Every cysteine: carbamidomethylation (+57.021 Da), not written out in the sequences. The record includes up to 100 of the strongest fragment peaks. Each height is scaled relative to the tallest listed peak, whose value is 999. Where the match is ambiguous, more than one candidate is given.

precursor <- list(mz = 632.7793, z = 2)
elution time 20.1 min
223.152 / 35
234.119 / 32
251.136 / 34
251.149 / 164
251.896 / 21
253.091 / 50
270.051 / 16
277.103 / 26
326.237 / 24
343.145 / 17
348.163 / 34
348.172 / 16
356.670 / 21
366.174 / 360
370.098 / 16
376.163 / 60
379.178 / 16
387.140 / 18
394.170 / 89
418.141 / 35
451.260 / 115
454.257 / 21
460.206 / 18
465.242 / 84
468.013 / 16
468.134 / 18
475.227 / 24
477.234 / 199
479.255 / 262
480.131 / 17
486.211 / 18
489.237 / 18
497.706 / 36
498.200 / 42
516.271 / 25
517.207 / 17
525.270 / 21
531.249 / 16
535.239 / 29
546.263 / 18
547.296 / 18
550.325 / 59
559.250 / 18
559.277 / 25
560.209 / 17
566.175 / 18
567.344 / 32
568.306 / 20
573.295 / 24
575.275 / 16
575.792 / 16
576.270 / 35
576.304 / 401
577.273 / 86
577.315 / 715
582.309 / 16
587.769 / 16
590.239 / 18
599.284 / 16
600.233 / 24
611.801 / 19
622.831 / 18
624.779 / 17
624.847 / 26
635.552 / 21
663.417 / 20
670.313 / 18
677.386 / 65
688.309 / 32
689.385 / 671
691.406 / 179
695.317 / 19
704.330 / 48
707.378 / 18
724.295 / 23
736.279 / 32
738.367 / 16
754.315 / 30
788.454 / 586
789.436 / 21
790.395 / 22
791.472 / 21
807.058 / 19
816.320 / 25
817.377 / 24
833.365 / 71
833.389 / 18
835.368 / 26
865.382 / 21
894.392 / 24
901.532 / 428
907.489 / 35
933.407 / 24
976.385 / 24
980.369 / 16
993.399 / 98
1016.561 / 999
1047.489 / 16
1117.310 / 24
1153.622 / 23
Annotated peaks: 376.163 -> y3 | 489.237 -> y4 | 576.270 -> y5 | 704.330 -> y6 | 833.389 -> y7 | 993.399 -> y8 | 976.385 -> y8-NH3
First choice: TGICEQSLYGH
Confidence: likely, 65%
Other contenders: none
Measured neutral mass: 1263.544 Da

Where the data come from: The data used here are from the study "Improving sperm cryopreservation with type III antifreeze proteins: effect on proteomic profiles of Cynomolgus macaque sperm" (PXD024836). Sample conditions: organism: Macaca fascicularis; material: sperm. Digest: trypsin. Acquisition was done on timsTOF Pro.